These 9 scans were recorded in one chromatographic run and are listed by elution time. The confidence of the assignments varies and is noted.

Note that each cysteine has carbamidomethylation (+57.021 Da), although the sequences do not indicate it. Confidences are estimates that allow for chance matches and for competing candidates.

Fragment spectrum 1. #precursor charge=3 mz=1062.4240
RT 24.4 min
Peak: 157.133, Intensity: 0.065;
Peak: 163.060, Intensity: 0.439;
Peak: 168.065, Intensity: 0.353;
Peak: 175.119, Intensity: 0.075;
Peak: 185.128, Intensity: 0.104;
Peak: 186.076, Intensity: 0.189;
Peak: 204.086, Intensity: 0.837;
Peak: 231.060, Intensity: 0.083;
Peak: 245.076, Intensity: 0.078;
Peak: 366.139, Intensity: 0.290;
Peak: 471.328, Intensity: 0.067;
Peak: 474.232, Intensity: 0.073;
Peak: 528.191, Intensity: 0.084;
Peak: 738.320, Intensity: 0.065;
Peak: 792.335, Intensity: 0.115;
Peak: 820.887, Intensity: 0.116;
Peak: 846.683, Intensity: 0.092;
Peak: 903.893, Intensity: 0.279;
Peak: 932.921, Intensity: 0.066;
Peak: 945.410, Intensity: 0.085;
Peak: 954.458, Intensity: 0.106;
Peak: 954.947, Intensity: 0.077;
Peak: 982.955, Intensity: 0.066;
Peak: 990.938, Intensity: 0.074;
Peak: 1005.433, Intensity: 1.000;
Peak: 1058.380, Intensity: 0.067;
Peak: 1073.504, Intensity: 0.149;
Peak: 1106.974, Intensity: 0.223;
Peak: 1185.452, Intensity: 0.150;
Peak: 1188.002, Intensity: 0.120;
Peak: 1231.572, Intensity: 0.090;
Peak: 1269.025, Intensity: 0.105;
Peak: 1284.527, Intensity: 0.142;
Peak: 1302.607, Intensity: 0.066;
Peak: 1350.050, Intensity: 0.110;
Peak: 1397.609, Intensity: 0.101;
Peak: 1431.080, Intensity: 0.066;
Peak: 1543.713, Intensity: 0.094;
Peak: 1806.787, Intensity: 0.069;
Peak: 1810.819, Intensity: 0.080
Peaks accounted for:
mz,ion
175.119,y1
1185.452,y10
1284.527,y11
1397.609,y12
168.065,oxonium HexNAc-2H2O
186.076,oxonium HexNAc-H2O
204.086,oxonium HexNAc
366.139,oxonium HexHexNAc
528.191,oxonium Hex2HexNAc
738.320,Y2(3+)
792.335,Y3(3+)
903.893,Y0(2+)
1005.433,Y1(2+)
1106.974,Y2(2+)
1188.002,Y3(2+)
1269.025,Y4(2+)
1350.050,Y5(2+)
1806.787,Y0
Match: NASHLVCSACFGPCAR with an N-glycan of about 1378 Da, composition not settled (fairly confident, 90%)

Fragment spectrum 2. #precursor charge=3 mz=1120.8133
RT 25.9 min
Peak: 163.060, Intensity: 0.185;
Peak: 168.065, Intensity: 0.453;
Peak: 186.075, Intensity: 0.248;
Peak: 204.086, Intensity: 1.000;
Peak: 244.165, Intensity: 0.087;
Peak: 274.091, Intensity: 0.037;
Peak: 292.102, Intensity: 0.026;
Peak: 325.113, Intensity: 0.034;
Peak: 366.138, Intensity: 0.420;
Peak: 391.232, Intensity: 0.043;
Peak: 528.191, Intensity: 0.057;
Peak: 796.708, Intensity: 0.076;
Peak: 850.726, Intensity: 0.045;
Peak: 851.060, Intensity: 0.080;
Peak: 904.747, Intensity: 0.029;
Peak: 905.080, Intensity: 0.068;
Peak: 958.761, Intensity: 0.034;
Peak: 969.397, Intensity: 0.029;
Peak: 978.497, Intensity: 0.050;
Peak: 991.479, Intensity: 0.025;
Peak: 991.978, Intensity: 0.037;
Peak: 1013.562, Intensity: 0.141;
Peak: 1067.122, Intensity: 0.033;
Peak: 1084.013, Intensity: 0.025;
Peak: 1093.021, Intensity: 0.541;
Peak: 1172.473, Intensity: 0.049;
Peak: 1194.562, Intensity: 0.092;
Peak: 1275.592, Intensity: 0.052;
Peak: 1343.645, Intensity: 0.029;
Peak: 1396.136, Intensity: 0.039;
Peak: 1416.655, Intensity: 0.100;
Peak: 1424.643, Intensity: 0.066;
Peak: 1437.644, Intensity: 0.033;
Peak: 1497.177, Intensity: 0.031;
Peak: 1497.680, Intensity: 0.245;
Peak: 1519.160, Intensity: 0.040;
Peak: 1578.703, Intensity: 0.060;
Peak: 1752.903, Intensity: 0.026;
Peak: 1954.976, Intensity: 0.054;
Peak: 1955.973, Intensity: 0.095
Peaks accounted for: no assignments
Match: no reliable match

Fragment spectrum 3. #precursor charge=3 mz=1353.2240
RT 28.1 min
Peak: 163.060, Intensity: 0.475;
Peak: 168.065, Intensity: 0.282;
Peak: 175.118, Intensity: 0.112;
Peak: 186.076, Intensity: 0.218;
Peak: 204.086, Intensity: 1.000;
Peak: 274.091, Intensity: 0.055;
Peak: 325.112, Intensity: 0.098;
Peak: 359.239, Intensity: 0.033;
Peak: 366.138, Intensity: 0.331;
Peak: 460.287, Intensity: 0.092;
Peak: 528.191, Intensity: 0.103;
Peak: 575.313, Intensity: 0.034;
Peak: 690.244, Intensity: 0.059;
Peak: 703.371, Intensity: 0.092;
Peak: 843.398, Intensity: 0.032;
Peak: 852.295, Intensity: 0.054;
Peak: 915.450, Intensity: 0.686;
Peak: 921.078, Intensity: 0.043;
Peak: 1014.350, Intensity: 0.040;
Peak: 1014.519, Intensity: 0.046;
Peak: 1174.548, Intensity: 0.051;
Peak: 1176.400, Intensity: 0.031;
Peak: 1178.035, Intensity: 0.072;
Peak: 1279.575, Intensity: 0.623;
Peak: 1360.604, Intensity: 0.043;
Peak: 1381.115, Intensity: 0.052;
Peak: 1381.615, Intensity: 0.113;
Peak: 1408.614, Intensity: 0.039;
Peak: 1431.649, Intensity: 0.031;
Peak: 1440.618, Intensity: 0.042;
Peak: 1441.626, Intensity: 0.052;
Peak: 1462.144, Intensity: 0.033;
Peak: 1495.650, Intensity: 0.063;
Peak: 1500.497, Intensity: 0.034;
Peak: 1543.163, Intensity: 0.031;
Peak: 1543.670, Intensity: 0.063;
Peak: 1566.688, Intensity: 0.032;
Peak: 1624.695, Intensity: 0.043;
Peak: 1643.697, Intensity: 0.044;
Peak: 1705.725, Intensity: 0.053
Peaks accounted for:
mz,ion
175.118,y1
359.239,y3
460.287,y4
575.313,y5
703.371,y6
915.450,y8
1014.519,y9
1174.548,y10
1408.614,y12
1495.650,y13
1566.688,y14
1440.618,b13
1431.649,y13-CH4SO
843.398,b8-NH3
168.065,oxonium HexNAc-2H2O
186.076,oxonium HexNAc-H2O
204.086,oxonium HexNAc
366.138,oxonium HexHexNAc
528.191,oxonium Hex2HexNAc
921.078,Y2(3+)
1178.035,Y0(2+)
1279.575,Y1(2+)
1381.115,Y2(2+)
1462.144,Y3(2+)
1543.163,Y4(2+)
1381.615,Y2(2+) M+1
1441.626,b13 M+1
1543.670,Y4(2+) M+1
Match: GLTFQQNASSM(ox)CVPDQDTAIR with an N-glycan of about 1703 Da, composition not settled (fairly confident, 90%)

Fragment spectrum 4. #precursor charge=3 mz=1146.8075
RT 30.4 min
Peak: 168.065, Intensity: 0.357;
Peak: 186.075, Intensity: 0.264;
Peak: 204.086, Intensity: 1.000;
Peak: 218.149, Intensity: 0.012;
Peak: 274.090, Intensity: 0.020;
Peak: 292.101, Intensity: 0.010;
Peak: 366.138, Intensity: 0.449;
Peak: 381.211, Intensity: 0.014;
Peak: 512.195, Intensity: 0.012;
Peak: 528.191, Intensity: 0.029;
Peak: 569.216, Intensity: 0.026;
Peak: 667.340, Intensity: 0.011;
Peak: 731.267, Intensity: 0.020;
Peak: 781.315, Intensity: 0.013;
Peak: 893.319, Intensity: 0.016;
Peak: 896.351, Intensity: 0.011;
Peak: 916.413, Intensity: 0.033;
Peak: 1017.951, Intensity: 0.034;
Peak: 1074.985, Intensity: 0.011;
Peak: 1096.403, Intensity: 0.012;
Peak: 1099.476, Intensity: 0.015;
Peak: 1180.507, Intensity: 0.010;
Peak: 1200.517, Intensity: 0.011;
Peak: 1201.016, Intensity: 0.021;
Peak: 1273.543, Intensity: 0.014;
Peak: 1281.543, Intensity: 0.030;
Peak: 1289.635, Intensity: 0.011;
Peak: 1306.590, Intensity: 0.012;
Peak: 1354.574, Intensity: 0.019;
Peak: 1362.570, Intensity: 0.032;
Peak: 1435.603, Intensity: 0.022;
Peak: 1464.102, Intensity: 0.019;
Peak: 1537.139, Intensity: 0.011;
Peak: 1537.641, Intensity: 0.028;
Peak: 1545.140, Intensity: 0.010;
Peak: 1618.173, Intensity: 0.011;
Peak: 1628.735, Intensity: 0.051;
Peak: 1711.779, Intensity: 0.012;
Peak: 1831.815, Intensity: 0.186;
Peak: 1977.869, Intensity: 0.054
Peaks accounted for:
mz,ion
218.149,y2
381.211,y3
667.340,y6
168.065,oxonium HexNAc-2H2O
186.075,oxonium HexNAc-H2O
204.086,oxonium HexNAc
366.138,oxonium HexHexNAc
512.195,oxonium HexHexNAcFuc
528.191,oxonium Hex2HexNAc
916.413,Y1(2+)
1017.951,Y2(2+)
1628.735,Y0
1831.815,Y1
1977.869,Y1+Fuc
Match: VDLEDFENNTAYAK plus an N-glycan near 1810 Da; its composition is open (fairly confident, 90%)

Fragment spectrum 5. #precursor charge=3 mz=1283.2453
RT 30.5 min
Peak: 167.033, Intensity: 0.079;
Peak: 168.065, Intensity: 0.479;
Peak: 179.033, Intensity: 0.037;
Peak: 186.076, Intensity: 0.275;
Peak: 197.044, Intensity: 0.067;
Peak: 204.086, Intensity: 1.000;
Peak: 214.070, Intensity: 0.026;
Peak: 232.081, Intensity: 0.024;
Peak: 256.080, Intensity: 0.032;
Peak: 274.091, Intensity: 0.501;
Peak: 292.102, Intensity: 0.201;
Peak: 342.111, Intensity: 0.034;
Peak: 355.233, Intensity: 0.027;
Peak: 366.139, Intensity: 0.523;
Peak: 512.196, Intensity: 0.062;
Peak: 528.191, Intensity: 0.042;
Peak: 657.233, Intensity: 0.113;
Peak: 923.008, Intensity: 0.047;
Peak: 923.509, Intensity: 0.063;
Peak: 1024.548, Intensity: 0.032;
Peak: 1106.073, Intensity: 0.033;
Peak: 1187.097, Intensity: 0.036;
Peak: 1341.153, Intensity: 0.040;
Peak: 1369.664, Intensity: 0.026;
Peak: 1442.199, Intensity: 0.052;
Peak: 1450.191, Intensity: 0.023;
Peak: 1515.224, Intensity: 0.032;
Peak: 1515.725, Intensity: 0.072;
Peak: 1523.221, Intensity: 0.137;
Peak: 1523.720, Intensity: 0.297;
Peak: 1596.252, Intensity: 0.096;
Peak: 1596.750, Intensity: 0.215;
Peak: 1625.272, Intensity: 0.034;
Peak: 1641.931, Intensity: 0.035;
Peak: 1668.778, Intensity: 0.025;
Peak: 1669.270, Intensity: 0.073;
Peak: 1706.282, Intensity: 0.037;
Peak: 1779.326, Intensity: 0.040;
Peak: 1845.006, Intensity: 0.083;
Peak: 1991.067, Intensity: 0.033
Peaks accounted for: no assignments
Match: unassigned

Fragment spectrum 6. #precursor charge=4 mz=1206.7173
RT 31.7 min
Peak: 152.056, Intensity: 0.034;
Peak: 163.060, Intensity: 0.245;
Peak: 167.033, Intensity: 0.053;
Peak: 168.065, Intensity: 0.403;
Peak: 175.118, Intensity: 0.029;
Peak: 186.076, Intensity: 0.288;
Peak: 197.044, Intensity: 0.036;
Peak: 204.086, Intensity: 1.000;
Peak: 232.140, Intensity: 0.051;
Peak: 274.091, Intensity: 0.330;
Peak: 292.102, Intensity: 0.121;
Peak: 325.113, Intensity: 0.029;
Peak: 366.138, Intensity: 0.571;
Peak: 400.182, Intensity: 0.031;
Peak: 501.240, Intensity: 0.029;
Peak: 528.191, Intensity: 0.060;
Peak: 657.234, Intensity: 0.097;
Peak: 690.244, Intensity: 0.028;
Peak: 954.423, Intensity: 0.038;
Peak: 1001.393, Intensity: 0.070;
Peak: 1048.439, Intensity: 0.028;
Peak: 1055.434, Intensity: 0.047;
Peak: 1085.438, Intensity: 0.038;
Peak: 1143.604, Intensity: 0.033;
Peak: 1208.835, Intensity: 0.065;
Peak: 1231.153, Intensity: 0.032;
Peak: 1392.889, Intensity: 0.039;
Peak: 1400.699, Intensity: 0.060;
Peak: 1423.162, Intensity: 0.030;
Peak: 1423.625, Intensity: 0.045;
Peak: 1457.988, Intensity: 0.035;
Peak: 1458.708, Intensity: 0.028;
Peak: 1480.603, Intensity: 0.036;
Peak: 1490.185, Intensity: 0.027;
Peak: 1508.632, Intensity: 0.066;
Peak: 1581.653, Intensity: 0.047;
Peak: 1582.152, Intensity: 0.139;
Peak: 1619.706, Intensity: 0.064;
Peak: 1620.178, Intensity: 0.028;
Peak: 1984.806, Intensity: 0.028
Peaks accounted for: no assignments
Match: no peptide assigned

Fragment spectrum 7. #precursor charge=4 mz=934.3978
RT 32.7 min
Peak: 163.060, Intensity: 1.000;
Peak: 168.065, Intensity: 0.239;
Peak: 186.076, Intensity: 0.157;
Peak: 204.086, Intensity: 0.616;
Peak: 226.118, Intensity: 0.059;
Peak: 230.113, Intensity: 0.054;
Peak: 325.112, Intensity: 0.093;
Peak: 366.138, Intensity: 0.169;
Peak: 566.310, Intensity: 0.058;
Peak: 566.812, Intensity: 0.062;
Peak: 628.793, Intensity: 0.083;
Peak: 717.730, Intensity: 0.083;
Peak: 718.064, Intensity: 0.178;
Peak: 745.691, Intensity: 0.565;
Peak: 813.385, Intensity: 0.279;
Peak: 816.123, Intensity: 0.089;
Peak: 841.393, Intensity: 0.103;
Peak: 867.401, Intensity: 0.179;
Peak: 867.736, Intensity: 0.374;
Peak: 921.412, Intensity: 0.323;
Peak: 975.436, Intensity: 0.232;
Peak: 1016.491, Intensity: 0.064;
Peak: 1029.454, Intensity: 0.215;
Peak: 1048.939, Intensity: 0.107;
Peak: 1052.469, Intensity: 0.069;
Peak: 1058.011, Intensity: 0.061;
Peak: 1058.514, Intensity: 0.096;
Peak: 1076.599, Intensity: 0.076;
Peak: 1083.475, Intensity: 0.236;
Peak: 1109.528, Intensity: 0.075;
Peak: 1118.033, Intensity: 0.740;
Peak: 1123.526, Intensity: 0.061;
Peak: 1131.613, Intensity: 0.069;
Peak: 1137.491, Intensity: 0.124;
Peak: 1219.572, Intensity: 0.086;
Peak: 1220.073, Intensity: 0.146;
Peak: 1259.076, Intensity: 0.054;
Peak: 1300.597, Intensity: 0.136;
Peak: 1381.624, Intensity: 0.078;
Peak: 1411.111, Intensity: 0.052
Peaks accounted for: no assignments
Match: unknown

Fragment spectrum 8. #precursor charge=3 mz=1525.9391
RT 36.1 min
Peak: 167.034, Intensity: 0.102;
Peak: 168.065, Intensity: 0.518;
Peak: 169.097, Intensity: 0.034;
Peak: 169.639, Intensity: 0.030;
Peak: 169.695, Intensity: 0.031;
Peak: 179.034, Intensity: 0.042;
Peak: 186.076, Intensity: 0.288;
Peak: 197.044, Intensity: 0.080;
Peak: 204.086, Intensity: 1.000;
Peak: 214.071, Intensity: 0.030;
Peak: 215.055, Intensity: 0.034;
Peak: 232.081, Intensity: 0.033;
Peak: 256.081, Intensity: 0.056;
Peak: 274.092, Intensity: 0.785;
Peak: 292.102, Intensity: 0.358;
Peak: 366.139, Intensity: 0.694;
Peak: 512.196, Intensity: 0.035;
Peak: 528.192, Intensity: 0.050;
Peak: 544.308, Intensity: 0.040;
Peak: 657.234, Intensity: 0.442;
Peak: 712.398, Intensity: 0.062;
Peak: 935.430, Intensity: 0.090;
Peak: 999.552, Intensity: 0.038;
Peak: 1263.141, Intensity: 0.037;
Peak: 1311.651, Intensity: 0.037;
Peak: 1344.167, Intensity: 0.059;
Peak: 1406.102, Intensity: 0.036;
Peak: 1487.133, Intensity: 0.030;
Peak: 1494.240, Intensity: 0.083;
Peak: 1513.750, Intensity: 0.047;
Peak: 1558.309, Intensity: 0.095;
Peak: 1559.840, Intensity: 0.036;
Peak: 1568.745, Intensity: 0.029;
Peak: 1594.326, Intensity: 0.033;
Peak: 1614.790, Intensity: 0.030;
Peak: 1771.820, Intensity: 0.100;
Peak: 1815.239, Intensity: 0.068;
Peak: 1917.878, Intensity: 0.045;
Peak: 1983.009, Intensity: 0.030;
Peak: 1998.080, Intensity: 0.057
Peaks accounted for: no assignments
Match: not identified

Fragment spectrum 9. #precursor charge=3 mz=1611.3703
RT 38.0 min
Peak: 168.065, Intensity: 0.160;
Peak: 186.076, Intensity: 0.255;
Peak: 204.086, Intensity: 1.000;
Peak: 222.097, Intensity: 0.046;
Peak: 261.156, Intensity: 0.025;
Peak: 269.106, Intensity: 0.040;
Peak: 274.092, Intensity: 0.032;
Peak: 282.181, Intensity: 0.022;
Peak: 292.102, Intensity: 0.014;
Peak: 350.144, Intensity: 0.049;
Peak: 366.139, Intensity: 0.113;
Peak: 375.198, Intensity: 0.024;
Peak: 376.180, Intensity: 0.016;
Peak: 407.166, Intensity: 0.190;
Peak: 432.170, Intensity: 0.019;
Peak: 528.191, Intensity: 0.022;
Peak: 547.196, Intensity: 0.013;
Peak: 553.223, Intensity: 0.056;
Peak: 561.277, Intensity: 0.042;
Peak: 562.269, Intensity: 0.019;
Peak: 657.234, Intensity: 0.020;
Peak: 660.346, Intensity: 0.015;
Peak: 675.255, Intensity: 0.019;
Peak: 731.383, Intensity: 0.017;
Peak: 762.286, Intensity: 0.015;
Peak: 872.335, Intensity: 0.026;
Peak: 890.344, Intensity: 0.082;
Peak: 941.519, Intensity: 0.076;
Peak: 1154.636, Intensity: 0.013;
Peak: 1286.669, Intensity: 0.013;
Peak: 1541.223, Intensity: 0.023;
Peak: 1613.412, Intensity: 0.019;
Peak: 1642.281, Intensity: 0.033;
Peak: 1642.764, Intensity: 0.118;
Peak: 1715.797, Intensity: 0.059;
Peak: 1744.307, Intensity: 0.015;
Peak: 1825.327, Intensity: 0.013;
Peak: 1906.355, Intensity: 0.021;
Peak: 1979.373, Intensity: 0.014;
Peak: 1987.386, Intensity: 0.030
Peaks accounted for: no assignments
Match: unknown

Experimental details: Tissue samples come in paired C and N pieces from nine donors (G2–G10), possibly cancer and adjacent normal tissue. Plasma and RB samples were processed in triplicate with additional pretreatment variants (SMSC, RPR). Digested with trypsin. Peptide fragmentation: HCD.